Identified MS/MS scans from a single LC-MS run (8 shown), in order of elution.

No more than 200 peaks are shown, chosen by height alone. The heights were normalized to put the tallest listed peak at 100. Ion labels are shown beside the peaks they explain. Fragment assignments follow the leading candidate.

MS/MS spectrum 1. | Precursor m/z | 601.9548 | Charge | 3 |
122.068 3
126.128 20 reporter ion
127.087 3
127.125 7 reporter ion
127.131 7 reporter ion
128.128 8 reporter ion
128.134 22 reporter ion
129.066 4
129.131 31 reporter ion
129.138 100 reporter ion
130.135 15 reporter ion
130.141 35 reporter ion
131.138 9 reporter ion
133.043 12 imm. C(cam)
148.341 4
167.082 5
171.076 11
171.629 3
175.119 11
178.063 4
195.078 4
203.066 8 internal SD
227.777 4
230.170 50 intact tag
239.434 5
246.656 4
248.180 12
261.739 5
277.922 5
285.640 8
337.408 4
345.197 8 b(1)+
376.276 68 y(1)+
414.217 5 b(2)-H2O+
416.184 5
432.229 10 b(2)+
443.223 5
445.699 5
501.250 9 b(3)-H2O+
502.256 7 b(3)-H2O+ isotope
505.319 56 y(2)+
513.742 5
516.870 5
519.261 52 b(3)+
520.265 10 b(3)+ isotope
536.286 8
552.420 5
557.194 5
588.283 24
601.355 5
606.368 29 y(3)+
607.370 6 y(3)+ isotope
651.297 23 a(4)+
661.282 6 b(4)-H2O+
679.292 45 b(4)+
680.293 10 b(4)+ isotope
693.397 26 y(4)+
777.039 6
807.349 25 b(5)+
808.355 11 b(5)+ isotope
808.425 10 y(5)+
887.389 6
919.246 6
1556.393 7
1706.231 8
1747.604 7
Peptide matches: {"(+229.16)-DSSC(+57.02)QTSDSTEK(+229.16) at M+1": "confident"}
Mods: a TMT 6/10/11-plex tag on the N-terminus, carbamidomethylation on C4 and a TMT 6/10/11-plex tag on K12
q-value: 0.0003
Measured neutral mass: 1802.843 Da (M+1 peak)
Order not fixed by the main ion series: T6-S7

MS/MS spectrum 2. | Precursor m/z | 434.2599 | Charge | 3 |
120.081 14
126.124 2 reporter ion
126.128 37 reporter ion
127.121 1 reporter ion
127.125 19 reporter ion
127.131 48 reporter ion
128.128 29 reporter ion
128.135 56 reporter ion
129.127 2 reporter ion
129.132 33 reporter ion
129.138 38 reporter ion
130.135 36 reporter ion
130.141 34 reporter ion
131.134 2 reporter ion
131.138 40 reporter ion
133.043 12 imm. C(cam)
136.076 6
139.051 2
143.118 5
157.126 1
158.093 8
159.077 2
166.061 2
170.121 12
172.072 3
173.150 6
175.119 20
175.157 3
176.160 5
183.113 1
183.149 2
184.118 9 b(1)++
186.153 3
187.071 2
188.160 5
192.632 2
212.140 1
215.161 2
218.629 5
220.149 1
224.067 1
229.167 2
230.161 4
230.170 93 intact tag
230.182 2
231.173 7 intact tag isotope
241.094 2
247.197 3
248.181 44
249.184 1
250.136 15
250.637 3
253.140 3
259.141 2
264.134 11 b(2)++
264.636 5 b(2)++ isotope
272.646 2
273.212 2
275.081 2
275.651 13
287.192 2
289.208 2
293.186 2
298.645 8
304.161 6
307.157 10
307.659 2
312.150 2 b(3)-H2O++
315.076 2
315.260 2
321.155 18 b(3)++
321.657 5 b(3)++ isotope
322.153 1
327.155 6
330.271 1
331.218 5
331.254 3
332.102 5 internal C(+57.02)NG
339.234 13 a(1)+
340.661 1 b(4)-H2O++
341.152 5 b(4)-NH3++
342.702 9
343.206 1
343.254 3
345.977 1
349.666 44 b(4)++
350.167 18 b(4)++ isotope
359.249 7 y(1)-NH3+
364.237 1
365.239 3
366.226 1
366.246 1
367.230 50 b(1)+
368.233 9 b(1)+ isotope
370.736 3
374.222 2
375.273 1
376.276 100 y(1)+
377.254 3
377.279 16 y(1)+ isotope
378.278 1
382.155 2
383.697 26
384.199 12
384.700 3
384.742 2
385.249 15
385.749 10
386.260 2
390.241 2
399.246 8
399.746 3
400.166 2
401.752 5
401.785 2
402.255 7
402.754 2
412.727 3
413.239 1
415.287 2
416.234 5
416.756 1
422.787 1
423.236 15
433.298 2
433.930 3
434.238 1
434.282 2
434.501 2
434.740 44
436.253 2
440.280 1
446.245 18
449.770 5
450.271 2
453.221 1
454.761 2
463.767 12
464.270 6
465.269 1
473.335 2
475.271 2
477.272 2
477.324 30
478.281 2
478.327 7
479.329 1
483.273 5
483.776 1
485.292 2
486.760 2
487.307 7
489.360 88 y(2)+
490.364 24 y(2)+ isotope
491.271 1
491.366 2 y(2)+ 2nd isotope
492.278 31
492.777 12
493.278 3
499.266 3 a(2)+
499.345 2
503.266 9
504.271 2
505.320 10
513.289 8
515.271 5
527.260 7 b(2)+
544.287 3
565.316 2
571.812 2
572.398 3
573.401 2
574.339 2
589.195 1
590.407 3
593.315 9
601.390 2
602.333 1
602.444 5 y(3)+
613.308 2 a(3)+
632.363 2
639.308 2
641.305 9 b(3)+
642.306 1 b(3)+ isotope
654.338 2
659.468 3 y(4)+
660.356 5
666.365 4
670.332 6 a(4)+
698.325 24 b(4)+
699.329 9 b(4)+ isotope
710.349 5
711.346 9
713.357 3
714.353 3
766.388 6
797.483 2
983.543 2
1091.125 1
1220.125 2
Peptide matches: {"(+229.16)-HC(+57.02)NGILK(+229.16) at M+1": "confident"}
Mods: a TMT 6/10/11-plex tag on the N-terminus, carbamidomethylation on C2 and a TMT 6/10/11-plex tag on K7
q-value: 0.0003
Measured neutral mass: 1299.758 Da (M+1 peak)
Order not fixed by the main ion series: none

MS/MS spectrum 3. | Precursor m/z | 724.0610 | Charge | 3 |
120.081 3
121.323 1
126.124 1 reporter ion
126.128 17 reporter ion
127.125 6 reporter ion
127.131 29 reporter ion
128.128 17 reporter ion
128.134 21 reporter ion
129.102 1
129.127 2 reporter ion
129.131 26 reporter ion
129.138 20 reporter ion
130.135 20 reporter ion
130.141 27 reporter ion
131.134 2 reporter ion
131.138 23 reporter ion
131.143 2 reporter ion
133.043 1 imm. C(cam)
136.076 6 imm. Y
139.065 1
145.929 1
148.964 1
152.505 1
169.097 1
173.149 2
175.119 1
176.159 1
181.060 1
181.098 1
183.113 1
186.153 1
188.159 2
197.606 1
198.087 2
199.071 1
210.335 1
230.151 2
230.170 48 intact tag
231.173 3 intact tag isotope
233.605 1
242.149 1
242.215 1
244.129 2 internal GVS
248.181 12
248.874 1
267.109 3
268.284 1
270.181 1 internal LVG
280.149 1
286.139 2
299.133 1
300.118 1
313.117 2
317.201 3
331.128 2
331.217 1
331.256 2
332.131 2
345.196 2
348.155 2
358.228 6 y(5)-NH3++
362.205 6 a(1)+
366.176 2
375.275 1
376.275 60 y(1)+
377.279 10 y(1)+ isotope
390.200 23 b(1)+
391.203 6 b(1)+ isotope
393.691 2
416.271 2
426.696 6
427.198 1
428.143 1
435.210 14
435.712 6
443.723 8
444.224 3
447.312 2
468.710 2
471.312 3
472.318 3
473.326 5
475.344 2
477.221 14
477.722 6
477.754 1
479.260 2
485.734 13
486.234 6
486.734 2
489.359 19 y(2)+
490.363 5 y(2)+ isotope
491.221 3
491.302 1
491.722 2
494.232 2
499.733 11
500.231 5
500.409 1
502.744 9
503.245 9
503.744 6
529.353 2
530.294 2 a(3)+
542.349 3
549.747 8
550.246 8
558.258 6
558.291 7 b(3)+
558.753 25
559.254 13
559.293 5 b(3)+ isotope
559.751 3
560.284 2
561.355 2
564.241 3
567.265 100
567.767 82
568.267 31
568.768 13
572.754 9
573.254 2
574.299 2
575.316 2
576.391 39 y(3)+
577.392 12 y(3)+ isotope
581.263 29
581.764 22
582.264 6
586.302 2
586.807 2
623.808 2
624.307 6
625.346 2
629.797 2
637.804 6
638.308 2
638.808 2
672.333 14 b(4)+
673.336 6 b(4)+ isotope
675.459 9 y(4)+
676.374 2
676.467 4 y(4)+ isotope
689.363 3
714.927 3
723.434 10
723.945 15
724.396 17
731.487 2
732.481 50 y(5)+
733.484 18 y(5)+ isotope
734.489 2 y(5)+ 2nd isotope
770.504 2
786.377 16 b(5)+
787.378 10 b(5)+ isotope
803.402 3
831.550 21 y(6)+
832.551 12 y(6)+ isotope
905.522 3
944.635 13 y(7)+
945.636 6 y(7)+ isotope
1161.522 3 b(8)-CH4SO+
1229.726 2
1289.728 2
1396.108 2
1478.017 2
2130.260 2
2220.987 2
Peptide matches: {"(+229.16)-C(+57.02)PANNM(+15.99)EYLVGVSIK(+229.16) at M+1": "probable"}
Mods: a TMT 6/10/11-plex tag on the N-terminus, carbamidomethylation on C1, oxidation on M6 and a TMT 6/10/11-plex tag on K15
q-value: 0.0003
Measured neutral mass: 2169.161 Da (M+1 peak)
Order not fixed by the main ion series: P2-A3, M6-Y8

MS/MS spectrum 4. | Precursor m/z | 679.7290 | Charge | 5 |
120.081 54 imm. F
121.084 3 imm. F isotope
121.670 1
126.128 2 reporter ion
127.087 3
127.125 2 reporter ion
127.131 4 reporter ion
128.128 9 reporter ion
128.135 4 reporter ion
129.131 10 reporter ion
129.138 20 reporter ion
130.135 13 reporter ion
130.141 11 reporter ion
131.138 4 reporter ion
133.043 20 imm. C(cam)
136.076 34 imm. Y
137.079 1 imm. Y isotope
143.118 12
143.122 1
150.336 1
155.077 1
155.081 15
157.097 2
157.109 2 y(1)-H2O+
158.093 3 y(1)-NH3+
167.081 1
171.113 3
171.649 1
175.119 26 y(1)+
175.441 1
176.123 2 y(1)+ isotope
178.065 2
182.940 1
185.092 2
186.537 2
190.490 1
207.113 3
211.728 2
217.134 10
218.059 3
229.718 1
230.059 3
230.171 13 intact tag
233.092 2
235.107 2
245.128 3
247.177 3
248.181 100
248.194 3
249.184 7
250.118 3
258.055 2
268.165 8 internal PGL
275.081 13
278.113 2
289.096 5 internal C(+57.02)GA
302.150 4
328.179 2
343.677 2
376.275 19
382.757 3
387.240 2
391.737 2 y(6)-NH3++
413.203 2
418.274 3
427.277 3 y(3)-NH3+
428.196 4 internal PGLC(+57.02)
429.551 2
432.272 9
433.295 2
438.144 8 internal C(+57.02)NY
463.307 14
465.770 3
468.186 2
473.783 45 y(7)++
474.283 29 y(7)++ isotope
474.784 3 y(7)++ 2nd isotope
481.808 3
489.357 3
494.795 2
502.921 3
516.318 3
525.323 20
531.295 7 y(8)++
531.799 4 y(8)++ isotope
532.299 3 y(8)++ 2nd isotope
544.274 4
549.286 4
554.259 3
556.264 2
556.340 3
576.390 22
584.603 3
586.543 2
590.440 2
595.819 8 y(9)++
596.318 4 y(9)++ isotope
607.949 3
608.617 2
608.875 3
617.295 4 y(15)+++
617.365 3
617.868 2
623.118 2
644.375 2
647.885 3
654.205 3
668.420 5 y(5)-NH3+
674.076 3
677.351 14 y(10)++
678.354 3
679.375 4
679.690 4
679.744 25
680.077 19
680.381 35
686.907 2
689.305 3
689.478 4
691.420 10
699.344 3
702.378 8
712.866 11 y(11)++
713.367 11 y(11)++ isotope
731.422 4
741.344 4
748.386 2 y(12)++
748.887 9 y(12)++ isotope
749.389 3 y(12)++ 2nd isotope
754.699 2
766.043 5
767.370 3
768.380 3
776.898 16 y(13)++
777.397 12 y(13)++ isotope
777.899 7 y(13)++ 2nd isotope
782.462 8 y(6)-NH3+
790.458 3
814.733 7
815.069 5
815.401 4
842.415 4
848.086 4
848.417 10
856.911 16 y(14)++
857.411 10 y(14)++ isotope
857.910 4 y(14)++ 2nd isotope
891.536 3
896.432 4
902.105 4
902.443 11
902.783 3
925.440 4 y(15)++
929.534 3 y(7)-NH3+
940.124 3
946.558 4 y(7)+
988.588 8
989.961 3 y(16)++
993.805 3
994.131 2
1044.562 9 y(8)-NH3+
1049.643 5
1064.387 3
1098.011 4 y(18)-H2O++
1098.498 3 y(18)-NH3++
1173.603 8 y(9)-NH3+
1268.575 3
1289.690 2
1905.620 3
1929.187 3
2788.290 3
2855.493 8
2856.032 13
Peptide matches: {"(+229.16)-FPGLC(+57.02)NYVFSEHC(+57.02)GAAYEDFNIQLRR at M+2": "probable"}
Mods: a TMT 6/10/11-plex tag on the N-terminus, carbamidomethylation on C5 and carbamidomethylation on C13
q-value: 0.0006
Measured neutral mass: 3393.609 Da (M+2 peak)
Order not fixed by the main ion series: F1-S10, F20-R25

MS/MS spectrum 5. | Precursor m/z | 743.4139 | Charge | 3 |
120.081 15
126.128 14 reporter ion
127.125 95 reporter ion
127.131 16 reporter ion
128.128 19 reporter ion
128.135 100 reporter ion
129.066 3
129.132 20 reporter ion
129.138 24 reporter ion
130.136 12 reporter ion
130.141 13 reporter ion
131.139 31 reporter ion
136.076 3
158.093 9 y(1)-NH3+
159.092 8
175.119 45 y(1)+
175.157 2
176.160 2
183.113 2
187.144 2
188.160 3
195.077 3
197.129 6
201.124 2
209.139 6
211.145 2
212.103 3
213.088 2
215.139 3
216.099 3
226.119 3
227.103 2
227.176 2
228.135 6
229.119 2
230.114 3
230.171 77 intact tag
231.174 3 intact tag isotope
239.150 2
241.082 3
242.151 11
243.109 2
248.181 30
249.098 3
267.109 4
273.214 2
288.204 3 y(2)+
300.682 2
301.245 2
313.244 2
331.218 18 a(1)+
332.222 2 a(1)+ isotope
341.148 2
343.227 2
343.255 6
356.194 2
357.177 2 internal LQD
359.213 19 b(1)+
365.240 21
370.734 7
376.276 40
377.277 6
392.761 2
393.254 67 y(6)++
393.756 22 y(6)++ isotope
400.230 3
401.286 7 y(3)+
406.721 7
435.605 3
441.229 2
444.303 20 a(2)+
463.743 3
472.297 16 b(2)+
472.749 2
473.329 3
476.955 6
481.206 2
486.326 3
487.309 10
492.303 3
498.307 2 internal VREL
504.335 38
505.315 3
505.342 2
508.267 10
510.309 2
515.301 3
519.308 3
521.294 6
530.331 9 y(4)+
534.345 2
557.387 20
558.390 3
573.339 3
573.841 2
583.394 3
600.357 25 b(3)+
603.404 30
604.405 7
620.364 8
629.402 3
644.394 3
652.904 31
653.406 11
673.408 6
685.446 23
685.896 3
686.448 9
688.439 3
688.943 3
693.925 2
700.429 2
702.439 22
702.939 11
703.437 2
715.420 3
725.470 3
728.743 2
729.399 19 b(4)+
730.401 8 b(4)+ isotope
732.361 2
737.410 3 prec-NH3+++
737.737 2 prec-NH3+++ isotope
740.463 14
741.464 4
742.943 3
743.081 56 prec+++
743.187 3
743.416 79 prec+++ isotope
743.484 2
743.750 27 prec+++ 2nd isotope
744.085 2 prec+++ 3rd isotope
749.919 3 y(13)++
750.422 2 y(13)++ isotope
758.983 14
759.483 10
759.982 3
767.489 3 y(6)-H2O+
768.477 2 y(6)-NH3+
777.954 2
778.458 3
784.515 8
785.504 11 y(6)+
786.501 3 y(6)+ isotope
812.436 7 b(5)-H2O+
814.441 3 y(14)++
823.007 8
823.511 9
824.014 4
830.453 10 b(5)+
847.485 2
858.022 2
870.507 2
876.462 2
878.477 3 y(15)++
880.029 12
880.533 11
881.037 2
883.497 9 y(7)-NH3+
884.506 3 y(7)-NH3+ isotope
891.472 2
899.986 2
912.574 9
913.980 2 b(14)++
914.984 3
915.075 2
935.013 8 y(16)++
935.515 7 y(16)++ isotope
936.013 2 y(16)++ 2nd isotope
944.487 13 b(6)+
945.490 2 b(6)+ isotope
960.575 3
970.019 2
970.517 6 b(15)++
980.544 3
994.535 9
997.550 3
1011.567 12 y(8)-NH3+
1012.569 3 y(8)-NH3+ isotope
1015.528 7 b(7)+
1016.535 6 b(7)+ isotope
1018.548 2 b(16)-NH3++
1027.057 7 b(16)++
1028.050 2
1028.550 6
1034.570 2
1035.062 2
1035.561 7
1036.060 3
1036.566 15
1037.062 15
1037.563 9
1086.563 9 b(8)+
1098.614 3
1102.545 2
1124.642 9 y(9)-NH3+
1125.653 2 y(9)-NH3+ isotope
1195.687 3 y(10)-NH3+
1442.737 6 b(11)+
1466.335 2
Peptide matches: {"(+229.16)-ELQETNAALQDVRELLR at M+1": "confident"}
Mods: a TMT 6/10/11-plex tag on the N-terminus
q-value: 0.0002
Measured neutral mass: 2227.220 Da (M+1 peak)
Order not fixed by the main ion series: L9-D11, V12-R13

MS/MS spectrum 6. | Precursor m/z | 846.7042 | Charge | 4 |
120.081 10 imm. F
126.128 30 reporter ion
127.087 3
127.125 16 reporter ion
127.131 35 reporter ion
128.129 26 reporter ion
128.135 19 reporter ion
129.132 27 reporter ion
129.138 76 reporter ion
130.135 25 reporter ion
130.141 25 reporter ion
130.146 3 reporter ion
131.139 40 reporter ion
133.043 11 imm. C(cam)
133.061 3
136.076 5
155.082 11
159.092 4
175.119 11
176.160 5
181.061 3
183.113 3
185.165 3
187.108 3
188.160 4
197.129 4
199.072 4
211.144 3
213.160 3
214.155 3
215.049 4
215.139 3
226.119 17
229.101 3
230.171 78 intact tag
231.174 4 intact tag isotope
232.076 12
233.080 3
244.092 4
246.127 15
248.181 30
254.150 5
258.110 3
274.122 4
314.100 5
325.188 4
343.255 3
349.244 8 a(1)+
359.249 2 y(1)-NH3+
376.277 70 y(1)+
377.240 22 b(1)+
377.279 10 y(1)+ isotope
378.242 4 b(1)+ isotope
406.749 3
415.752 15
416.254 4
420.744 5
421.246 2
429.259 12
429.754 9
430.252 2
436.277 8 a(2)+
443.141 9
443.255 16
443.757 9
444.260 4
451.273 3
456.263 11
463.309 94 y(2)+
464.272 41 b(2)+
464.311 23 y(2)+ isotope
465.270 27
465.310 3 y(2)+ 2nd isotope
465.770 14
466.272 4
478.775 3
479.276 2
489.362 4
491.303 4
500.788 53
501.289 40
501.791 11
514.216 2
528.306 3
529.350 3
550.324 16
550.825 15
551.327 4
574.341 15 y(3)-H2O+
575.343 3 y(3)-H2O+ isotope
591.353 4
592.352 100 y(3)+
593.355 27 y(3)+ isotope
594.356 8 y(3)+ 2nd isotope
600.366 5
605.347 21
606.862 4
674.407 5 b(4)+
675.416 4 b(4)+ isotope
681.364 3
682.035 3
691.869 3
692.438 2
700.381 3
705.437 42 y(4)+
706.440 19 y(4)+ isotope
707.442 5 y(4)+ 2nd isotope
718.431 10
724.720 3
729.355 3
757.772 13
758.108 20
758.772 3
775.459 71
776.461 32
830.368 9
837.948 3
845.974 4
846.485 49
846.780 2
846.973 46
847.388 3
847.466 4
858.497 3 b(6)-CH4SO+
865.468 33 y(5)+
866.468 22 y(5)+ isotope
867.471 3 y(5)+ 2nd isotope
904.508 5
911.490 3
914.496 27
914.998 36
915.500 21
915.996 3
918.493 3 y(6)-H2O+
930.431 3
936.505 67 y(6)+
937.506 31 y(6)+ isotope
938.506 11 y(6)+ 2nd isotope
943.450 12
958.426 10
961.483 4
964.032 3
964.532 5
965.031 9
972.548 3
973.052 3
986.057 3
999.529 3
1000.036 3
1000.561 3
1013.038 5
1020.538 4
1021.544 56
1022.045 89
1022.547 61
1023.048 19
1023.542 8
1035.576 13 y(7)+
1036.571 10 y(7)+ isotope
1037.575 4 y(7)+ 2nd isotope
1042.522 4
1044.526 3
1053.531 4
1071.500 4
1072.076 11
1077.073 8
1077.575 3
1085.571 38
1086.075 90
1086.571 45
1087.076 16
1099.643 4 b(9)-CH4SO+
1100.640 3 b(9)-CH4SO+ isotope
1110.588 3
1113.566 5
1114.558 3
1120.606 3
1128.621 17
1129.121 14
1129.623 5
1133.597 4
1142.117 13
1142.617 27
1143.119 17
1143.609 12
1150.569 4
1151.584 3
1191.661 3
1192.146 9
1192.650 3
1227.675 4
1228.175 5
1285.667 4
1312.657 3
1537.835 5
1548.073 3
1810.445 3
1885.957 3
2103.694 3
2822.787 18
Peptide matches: {"(+229.16)-FSPLM(+15.99)TAAVLGTRGEDVDQLVAC(+57.02)IESK(+229.16) at M+2": "probable"}
Mods: a TMT 6/10/11-plex tag on the N-terminus, oxidation on M5, carbamidomethylation on C23 and a TMT 6/10/11-plex tag on K27
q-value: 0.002
Measured neutral mass: 3382.788 Da (M+2 peak)
Order not fixed by the main ion series: P3-L4, M5-L20

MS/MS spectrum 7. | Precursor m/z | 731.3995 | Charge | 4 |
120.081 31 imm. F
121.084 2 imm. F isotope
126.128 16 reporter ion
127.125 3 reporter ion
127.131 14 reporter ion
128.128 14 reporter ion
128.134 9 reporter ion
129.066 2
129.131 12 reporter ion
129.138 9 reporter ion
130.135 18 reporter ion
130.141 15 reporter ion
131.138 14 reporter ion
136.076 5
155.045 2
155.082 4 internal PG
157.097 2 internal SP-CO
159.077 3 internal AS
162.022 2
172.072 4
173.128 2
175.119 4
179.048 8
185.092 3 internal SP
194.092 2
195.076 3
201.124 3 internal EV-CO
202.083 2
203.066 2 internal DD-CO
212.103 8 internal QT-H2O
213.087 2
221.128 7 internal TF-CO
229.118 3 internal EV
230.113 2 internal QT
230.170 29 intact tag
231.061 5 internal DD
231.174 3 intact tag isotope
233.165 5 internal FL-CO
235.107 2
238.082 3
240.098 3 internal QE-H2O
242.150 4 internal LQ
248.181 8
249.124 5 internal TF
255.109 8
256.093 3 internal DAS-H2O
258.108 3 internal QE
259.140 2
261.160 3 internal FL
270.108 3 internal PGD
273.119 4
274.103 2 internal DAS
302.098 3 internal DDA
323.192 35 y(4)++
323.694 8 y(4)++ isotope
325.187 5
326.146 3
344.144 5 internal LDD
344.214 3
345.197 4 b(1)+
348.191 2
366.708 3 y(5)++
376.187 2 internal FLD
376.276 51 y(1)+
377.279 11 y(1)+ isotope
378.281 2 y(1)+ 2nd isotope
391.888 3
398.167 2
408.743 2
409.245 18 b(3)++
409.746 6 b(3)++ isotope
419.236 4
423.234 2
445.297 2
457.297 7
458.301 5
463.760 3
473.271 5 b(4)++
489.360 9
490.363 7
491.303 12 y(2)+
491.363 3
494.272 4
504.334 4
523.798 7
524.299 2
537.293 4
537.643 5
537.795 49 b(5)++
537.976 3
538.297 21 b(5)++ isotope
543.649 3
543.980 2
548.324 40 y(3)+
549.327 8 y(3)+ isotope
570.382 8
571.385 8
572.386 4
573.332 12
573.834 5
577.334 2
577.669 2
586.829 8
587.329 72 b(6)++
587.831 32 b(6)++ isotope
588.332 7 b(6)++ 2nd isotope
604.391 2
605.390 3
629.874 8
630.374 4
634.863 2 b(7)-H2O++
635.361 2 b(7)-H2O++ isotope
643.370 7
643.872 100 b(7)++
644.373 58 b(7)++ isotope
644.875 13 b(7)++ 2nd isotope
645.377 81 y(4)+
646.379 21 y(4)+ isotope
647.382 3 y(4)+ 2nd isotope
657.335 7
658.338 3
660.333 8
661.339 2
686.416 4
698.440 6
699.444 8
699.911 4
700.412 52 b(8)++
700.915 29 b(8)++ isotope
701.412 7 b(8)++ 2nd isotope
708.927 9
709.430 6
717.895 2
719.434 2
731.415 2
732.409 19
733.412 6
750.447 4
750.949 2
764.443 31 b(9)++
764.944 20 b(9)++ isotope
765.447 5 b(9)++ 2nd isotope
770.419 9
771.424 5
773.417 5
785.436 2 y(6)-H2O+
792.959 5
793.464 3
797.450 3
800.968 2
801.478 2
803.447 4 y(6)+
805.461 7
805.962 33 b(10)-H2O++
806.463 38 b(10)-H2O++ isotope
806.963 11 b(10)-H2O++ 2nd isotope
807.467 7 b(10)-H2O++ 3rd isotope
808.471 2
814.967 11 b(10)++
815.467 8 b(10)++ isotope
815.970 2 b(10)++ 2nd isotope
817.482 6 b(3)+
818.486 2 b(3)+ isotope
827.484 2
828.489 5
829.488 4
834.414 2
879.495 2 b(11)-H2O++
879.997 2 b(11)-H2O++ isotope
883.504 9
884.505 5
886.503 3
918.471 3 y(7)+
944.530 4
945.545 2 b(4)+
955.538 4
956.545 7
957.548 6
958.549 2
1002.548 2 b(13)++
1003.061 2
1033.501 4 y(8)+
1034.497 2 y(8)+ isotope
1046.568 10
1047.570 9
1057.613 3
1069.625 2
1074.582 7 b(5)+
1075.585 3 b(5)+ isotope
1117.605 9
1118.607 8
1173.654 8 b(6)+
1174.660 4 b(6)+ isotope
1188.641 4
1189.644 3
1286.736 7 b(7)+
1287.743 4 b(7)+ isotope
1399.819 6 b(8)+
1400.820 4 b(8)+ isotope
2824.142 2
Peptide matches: {"(+229.16)-DK(+229.16)DQEVLLQTFLDDASPGDK(+229.16) at M+1": "confident"}
Mods: a TMT 6/10/11-plex tag on the N-terminus, a TMT 6/10/11-plex tag on K2 and a TMT 6/10/11-plex tag on K20
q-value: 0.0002
Measured neutral mass: 2921.569 Da (M+1 peak)
Order not fixed by the main ion series: K2-D3, F11-L12

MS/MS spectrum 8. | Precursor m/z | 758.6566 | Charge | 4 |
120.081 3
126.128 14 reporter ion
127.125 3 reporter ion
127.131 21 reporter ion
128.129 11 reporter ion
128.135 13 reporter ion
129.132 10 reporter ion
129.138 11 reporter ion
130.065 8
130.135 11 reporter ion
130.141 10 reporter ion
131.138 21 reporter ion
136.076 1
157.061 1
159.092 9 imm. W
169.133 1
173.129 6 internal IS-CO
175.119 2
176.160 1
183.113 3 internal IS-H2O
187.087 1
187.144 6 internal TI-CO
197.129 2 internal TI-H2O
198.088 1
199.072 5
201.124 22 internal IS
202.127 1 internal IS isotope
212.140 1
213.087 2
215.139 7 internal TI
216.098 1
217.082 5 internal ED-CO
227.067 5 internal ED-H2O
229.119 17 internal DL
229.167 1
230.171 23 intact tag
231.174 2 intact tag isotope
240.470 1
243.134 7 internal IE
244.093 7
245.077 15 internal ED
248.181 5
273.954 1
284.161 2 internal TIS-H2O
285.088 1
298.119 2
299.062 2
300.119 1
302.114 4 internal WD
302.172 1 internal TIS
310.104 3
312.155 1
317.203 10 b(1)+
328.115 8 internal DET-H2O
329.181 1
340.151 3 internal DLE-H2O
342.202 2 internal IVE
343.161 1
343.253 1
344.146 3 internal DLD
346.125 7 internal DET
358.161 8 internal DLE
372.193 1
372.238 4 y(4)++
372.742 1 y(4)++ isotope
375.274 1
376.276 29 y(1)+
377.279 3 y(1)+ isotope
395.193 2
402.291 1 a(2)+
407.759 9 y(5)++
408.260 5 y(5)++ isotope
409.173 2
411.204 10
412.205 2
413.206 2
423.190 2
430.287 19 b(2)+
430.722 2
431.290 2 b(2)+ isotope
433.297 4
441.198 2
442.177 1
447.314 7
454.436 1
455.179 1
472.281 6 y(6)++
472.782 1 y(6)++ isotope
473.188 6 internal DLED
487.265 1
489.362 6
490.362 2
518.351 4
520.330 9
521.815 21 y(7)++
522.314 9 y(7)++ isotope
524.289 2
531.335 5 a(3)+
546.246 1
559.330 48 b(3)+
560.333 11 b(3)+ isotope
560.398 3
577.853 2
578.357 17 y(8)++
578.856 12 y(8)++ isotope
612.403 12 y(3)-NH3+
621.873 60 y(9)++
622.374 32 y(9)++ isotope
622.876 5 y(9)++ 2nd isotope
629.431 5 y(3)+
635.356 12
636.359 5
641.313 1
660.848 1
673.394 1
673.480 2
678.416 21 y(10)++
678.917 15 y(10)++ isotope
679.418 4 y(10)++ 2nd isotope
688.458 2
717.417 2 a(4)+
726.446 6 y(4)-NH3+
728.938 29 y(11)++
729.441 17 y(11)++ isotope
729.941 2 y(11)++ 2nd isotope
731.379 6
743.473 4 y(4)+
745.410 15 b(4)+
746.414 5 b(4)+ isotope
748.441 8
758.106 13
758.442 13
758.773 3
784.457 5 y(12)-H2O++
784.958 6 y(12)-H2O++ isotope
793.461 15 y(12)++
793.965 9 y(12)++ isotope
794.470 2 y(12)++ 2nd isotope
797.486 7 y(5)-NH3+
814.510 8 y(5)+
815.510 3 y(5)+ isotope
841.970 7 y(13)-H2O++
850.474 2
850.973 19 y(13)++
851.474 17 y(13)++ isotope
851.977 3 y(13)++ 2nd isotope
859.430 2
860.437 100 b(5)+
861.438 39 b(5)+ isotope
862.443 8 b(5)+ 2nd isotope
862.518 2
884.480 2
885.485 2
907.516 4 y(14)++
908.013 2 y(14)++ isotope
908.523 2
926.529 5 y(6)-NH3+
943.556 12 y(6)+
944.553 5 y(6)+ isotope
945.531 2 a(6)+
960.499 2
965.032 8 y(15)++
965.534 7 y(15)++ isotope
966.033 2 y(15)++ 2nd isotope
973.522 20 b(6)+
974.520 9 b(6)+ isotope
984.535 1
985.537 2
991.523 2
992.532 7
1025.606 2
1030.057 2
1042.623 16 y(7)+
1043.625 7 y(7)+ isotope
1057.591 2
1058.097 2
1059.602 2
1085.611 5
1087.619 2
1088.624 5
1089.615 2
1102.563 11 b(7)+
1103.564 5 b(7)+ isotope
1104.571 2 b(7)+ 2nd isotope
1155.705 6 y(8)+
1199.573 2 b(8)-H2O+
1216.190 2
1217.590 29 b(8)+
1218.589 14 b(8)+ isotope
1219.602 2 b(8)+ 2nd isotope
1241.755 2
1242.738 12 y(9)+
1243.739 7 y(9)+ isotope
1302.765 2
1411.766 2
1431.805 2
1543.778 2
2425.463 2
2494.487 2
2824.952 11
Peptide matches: {"(+229.16)-SIEWDLEDLDETISIVEANPRK(+229.16) at M+1": "confident"}
Mods: a TMT 6/10/11-plex tag on the N-terminus and a TMT 6/10/11-plex tag on K22
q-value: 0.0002
Measured neutral mass: 3030.597 Da (M+1 peak)
Order not fixed by the main ion series: P20-R21

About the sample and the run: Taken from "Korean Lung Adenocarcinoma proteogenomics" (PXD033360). The sample was sourced from Homo sapiens. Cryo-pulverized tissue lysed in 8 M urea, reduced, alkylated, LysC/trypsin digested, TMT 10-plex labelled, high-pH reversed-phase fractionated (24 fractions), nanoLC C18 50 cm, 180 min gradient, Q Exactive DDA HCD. The sample: material: lung tissue; clinical group: never-smoker lung adenocarcinoma without EGFR or ALK alteration; extract: tryptic peptides, high-pH reversed-phase fraction, global proteome; fraction: 8. Digestion: trypsin. Mass spectrometer: Q Exactive. Fragmentation method: HCD.